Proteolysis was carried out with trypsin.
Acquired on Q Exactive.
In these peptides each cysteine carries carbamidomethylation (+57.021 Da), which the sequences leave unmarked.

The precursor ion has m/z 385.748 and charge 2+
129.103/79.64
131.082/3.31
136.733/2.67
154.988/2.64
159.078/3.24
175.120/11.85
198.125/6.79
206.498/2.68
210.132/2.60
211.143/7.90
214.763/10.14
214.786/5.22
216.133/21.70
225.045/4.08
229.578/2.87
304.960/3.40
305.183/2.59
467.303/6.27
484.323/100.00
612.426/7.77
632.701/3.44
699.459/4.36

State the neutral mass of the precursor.
M = (m/z − 1.00728) × 2 = 769.481 Da.

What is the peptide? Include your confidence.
{"ASKPLVR": "98%"}

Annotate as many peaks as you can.
a2 (131.082), b2 (159.078), y1 (175.120), y4-NH3 (467.303), y4 (484.323), y5 (612.426), y6 (699.459)

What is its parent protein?
Type 1 encapsulin shell protein (enc, I6WZG6), residues 71 to 77.